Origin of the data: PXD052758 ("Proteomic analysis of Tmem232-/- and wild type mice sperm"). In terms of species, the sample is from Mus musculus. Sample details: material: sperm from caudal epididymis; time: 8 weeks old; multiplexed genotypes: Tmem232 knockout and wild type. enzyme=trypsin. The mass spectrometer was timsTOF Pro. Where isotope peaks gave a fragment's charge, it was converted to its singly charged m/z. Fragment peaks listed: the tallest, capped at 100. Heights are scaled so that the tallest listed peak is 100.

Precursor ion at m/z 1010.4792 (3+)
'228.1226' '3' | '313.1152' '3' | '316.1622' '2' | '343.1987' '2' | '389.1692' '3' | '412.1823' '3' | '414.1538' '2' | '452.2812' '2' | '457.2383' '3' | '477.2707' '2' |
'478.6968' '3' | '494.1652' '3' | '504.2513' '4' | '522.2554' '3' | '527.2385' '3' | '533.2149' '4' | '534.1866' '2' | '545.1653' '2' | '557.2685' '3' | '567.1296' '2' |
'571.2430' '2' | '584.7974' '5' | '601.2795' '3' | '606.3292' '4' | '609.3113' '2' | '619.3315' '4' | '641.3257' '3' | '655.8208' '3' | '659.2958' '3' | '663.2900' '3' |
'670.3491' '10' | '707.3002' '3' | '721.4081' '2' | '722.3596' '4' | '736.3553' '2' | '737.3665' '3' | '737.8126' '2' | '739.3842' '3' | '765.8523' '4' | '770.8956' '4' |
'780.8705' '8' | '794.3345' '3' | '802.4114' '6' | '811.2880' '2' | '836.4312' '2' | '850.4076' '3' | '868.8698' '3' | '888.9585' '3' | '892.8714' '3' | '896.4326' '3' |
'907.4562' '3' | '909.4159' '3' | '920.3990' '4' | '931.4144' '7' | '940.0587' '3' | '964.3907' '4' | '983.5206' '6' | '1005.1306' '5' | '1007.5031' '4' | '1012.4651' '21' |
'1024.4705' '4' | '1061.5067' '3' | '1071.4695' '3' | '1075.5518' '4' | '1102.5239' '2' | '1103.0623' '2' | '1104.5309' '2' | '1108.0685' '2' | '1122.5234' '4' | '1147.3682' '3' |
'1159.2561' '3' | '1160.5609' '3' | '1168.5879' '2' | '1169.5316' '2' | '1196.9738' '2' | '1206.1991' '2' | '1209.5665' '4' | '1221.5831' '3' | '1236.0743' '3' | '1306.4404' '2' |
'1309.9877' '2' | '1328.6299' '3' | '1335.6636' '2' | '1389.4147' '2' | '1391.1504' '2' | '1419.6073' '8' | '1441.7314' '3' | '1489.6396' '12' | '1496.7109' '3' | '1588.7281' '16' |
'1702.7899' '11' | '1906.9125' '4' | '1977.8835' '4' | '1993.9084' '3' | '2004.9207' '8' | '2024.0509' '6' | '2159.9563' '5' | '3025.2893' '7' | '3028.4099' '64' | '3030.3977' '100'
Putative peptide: KGDESAAC[+57.0215]HLWYAVLC[+57.0215]GQLAEHEGISK
Est. probability: 90%
Formula: C131H201N37O42S2
Theoretical neutral mass: 3028.4171 Da
Precursor error: -0.4 ppm
Bonds covered: 9 of 26
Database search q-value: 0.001
Observed mass: 3028.416 Da
Order taken from the database: K1-A6, C8-H9, L10-A13, G17-Q18, L19-E21, H22-K27
Ion assignments: 670.35 y6; 983.52 y9; 1168.59 y11; 584.80 y11++; 1328.63 y12; 1441.73 y13; 770.90 y14++; 1221.58 y21++; 659.30 b7; 478.70 b9++; 1489.64 b13; 1588.73 b14; 931.41 b16++; 655.82 y12-H2O++; 412.18 b4-H2O; 571.24 b6-NH3